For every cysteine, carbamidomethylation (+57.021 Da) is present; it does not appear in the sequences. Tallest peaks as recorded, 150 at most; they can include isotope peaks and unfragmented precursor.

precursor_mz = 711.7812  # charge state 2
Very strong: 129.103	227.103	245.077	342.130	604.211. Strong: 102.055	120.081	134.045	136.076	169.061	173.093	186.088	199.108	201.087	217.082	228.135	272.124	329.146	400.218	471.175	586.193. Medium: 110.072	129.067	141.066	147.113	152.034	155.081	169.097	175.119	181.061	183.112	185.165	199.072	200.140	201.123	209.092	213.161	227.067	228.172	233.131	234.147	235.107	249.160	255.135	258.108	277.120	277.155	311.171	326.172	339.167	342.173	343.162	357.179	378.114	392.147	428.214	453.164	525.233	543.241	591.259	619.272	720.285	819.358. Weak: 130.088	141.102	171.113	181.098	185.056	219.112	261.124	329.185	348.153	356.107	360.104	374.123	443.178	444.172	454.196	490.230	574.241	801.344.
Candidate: AEAGVDFEPEDED
Confidence: almost certain, 99%
Chemical formula: C59H83N13O28
Theoretical neutral mass: 1421.5470 Da
Mass error: +0.6 ppm
Explained intensity: 49%
Cleavages seen: 8 of 12
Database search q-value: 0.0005
Measured neutral mass: 1421.548 Da
Ion assignments:
- 102.055: imm(E)
- 120.081: imm(F)
- 134.045: y1
- 173.093: a2
- 201.087: b2
- 228.135: int(AGV)
- 245.077: y2-H2O
- 258.108: int(EAG)
- 272.124: b3
- 329.146: b4
- 342.130: int(PED)
- 343.162: int(AGVD)
- 356.107: int(EDE-H2O)
- 357.179: int(EAGV)
- 360.104: y3-H2O
- 374.123: int(EDE)
- 378.114: y3
- 392.147: int(DFE)
- 400.218: a5
- 428.214: b5
- 471.175: int(EPED)
- 525.233: b6-H2O
- 543.241: b6
- 604.211: y5
- 801.344: b8-H2O
- 819.358: b8

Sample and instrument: In terms of species, the sample is from Microbacterium sp. Proteolysis was carried out with trypsin. The instrument in this experiment was Q Exactive HF.